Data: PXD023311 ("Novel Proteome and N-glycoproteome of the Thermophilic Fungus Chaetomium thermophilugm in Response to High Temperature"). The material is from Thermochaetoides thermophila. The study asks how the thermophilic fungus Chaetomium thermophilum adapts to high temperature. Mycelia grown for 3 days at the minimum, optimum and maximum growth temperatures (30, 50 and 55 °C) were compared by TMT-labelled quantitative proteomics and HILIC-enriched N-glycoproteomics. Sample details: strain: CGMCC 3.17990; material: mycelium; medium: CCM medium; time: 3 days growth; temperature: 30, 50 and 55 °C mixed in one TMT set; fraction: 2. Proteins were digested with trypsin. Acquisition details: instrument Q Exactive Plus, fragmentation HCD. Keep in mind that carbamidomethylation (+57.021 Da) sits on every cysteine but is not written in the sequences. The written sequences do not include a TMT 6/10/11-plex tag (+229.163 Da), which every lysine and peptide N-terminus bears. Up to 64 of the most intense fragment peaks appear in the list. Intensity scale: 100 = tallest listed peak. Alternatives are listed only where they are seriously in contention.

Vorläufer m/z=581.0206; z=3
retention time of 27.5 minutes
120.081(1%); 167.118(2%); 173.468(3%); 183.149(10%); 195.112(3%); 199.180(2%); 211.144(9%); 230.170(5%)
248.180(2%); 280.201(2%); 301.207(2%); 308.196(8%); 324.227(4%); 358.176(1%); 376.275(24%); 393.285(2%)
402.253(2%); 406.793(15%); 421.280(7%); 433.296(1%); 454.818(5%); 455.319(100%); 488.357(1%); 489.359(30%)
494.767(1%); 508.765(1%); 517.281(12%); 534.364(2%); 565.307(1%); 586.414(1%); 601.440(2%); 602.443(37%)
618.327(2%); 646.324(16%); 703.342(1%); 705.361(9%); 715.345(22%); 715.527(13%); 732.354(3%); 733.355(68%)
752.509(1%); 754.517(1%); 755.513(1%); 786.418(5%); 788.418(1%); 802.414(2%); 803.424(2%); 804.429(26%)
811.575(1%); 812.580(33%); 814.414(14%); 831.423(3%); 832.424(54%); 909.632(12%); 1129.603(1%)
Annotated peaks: [(376.275, "y1"), (489.359, "y2"), (602.443, "y3"), (715.527, "y4"), (812.580, "y5"), (406.793, "y5++"), (909.632, "y6"), (455.319, "y6++"), (301.207, "b1"), (402.253, "b2"), (517.281, "b3"), (646.324, "b4"), (733.355, "b5"), (832.424, "b6"), (715.345, "b5-H2O"), (814.414, "b6-H2O"), (618.327, "a4"), (705.361, "a5"), (804.429, "a6"), (167.118, "PP-CO internal"), (183.149, "PI-CO internal"), (195.112, "PP internal"), (211.144, "PI internal"), (308.196, "PPI internal"), (324.227, "PIL internal"), (421.280, "PPIL internal"), (534.364, "PPILL internal"), (230.170, "intact tag")]
ID: ATDESVPPILLK
How sure: 99%
Monoisotopic mass: 1740.0439 Da | Error: -2.2 ppm | Bond coverage: 11 of 11 | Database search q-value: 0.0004 | From protein: AP-2 complex subunit alpha (CTHT_0005520, G0RY58) | Location: 939-950 | Protein's organism: Chaetomium thermophilum | Observed mass: 1740.040 Da | Residues whose order the peaks leave open: none